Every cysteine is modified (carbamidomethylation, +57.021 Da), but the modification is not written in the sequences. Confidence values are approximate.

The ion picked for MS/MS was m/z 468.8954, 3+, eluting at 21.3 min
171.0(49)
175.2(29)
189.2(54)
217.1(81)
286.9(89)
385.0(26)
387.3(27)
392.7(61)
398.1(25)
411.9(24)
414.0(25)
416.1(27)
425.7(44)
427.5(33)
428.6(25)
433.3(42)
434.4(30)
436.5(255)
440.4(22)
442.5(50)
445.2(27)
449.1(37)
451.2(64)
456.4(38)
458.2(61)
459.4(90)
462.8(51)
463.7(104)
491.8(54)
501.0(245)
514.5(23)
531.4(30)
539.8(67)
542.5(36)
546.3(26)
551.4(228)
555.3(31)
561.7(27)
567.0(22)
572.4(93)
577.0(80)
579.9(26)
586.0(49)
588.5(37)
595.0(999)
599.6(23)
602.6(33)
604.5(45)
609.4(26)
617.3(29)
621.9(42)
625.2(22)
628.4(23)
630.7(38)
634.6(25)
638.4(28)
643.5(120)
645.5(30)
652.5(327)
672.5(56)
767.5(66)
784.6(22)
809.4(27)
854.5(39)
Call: TDSTESPDLQRR (prob. 99%)
Theoretical neutral mass: 1403.6641 Da | Matched intensity: 56% | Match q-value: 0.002 | Residues the ladder does not order: P7-D8, Q10-R11
Assigned peaks:
y1 175.2
b2 217.1
y4(2+) 286.9
y7(2+) 436.5
y3 459.4
y8(2+) 501.0
y9(2+) 551.4
y4 572.4
y10(2+) 595.0
y11-18(2+) 643.5
y11(2+) 652.5
y6 784.6

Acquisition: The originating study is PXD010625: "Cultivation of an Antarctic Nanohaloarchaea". Recorded for this sample: run type: fraction series; organism: Candidatus Nanohaloarchaeum antarcticus with Halorubrum lacusprofundi (enrichment co-culture); material: cells (whole cell protein extract); extract: SDS-PAGE gel slice, in-gel trypsin digest; fraction: gel slice below 52 kDa. Digestion enzyme: trypsin. Recorded on Orbitrap Fusion Lumos. Low-resolution MS/MS; allow 0.5 m/z on fragment masses.